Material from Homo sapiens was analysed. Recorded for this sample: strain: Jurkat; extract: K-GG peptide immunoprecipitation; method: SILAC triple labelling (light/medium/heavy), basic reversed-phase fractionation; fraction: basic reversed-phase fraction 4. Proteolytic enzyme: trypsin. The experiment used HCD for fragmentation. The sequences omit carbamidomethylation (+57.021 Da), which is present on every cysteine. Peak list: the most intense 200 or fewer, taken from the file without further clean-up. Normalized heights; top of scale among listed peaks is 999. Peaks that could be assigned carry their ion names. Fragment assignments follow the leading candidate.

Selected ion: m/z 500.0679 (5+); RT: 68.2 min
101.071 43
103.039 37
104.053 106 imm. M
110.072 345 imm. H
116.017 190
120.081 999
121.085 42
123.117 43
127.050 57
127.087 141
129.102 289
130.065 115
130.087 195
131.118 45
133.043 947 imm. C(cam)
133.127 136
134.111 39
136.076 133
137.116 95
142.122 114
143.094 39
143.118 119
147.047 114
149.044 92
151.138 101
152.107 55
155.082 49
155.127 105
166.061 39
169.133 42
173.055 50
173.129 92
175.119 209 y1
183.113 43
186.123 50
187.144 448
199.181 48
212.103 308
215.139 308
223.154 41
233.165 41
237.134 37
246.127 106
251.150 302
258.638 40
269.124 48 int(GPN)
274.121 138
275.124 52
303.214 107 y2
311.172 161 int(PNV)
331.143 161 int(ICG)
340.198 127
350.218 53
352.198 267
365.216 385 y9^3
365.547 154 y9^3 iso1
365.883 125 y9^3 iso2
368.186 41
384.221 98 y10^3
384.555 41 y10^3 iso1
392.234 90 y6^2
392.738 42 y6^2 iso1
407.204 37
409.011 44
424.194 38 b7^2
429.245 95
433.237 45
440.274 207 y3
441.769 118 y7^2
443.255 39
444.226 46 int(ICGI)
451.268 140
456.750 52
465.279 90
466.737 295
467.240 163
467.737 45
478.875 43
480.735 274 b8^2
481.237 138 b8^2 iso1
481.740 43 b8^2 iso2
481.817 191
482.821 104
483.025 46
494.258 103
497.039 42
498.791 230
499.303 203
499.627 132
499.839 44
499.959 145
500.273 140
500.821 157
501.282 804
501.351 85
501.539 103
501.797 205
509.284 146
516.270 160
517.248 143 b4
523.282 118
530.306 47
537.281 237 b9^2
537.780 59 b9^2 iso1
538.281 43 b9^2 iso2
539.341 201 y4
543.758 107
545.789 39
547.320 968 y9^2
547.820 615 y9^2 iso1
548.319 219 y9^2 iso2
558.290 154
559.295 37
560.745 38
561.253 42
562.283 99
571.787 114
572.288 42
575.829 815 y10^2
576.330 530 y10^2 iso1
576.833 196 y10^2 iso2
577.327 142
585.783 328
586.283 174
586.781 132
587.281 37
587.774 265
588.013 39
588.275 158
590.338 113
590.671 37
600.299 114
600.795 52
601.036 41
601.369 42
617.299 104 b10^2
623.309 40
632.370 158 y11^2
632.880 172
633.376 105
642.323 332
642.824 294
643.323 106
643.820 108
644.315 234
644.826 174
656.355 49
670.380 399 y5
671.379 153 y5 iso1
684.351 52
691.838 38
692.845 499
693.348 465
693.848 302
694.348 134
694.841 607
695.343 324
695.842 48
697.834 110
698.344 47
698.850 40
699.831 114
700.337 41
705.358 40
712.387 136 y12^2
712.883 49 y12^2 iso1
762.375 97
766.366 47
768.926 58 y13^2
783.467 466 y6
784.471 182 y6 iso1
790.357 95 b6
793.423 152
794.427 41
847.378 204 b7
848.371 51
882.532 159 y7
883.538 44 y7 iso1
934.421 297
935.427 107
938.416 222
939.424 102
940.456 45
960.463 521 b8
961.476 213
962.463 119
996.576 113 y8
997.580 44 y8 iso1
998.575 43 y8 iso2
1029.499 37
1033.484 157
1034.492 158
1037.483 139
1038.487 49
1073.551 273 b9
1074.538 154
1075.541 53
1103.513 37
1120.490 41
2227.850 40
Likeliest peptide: LKCDICGIICIGPNVLMVHKR
Confidence: very high, 99%
Formula: C107H186N32O28S4 | Monoisotopic mass: 2495.2997 Da | Precursor error: +1.4 ppm | Bonds covered: 16 of 20 | Protein match: DNA-binding protein Ikaros (IKZF1, Q13422) | Position in protein: 117-137 | Protein's organism: Homo sapiens